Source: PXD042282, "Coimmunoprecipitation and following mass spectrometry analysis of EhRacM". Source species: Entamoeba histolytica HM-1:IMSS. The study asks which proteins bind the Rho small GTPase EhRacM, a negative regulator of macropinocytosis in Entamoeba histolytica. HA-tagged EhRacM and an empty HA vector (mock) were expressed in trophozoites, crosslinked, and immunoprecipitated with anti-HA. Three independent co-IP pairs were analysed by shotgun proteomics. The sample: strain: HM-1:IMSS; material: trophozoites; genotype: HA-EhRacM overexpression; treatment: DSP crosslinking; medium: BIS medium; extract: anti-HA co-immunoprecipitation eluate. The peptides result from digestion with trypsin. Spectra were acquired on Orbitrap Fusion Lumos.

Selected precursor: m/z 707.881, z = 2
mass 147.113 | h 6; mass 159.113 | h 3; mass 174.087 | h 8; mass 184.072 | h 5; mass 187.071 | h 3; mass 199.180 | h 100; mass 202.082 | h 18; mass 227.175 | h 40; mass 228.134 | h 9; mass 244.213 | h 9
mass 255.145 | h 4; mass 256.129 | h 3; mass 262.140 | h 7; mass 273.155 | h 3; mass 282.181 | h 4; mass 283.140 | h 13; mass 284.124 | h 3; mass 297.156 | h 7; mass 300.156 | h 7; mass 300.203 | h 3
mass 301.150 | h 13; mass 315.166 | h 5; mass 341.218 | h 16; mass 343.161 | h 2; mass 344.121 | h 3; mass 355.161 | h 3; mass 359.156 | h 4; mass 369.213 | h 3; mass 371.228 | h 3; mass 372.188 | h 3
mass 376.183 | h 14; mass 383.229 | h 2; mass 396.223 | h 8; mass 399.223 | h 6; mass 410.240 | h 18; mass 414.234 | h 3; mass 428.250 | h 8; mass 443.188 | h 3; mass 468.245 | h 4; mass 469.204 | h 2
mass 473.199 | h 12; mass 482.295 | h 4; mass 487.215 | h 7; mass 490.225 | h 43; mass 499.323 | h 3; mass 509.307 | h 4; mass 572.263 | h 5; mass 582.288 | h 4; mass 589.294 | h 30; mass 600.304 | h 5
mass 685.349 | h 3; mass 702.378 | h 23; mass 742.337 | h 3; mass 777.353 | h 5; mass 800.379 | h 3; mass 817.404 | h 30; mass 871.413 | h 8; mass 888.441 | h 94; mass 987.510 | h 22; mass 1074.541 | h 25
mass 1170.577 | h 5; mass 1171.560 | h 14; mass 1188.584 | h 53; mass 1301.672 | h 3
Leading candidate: LINSVADIVNNDK
How sure: almost certain
Modified residues: none
Explained intensity: 88%
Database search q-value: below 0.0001
From protein: Alpha-1,4 glucan phosphorylase (EHI_096830, C4LWJ2)
Location: 659-671
Species: Entamoeba histolytica
Observed mass: 1413.747 Da
Fragment ions: 147.11: y(1), 174.09: int(NS-CO), 184.07: int(NS-H2O), 187.07: int(AD), 199.18: a(2), 202.08: int(NS), 227.18: b(2), 228.13: int(IN), 262.14: y(2), 283.14: int(NSV-H2O), 297.16: int(INS-H2O), 300.16: int(ADI), 301.15: int(NSV), 315.17: int(INS), 341.22: b(3), 344.12: int(NND), 359.16: y(3)-NH3, 372.19: int(NSVA), 376.18: y(3), 399.22: int(VADI), 410.24: b(4)-H2O, 414.23: int(INSV), 428.25: b(4), 443.19: int(VNND), 473.20: y(4)-NH3, 490.23: y(4), 509.31: b(5)-H2O, 572.26: y(5)-NH3, 589.29: y(5), 685.35: y(6)-NH3, 702.38: y(6), 800.38: y(7)-NH3, 817.40: y(7), 871.41: y(8)-NH3, 888.44: y(8), 987.51: y(9), 1074.54: y(10), 1170.58: y(11)-H2O, 1171.56: y(11)-NH3, 1188.58: y(11), 1301.67: y(12)